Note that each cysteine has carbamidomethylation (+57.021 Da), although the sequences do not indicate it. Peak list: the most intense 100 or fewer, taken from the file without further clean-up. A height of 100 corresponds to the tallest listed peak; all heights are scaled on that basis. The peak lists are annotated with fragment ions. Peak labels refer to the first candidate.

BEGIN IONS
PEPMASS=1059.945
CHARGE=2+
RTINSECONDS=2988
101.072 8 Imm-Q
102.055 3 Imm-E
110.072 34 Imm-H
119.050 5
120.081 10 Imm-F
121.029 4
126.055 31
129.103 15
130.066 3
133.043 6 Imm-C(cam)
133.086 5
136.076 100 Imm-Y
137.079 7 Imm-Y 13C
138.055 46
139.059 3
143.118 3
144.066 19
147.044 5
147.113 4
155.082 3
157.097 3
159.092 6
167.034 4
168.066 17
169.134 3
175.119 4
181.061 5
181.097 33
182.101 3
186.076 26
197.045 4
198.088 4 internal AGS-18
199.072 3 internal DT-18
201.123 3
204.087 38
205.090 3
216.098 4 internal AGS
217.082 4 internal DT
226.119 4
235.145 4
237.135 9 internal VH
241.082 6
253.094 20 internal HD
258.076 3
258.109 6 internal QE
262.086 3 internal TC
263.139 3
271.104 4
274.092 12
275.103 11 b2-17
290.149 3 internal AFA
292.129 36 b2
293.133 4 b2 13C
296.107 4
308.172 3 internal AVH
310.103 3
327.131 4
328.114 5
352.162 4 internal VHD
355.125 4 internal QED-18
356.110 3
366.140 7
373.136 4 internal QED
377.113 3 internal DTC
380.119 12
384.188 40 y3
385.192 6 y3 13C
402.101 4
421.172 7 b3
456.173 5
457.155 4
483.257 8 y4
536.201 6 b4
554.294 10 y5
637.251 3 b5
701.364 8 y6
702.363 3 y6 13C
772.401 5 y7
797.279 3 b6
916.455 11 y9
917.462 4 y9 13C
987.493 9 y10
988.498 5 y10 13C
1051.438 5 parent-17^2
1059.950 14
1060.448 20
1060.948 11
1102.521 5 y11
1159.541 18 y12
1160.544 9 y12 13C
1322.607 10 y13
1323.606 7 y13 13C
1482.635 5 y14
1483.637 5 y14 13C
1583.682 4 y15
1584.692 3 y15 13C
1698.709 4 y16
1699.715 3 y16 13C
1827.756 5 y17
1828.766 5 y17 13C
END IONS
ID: YQEDTCYGDAGSAFAVHDL (confidence 0.99)
Explained intensity: 54%; Measured neutral mass: 2117.875 Da; Stretches of unproven order: Y1-Q2, G11-S12, H17-L19

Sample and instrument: Taxon: Homo sapiens. The fragments were produced by HCD.